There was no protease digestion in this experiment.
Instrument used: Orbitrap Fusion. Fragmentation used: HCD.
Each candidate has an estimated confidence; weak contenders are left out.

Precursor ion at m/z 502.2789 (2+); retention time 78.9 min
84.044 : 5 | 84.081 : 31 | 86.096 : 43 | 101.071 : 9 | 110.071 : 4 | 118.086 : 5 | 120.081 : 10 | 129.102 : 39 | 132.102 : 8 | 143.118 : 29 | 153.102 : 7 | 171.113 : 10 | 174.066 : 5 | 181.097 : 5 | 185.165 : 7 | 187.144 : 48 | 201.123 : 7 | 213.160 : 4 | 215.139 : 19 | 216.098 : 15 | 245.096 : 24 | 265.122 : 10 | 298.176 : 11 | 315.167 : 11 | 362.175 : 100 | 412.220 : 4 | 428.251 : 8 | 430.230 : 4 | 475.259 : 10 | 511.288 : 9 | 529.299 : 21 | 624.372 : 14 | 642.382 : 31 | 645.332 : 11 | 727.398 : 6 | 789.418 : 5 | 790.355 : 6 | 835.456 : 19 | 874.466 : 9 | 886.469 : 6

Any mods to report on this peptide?
Yes. What should be reported: oxidation on M8.

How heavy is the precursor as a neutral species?
Applying (m/z − 1.00728) × 2 yields 1002.543 Da.

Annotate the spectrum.
84.044 -> imm. Q-NH3; 86.096 -> imm. L/I; 101.071 -> imm. Q; 118.086 -> y1; 185.165 -> int. VI-CO; 187.144 -> a2; 201.123 -> y2-CH4SO; 213.160 -> int. VI; 215.139 -> b2; 216.098 -> int. SQ; 245.096 -> int. PM[Oxidation]; 265.122 -> y2; 298.176 -> y3-CH4SO; 315.167 -> int. SQV; 362.175 -> y3; 412.220 -> b4-H2O; 428.251 -> int. LSQV; 430.230 -> b4; 475.259 -> y4; 511.288 -> b5-H2O; 529.299 -> b5; 624.372 -> b6-H2O; 642.382 -> b6; 789.418 -> y7; 886.469 -> b8

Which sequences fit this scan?
TLSQVIPM[Oxidation]V - secure, 99%

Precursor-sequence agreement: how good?
The calculated m/z comes out at 502.2783, for an error of +1.3 ppm.

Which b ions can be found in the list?
b2, b4, b5, b6 and b8.

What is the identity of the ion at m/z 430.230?
At m/z 430.230: b4, corresponding to the first 4 residues (TLSQ), charge 1+.

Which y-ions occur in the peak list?
y1, y2, y3, y4 and y7.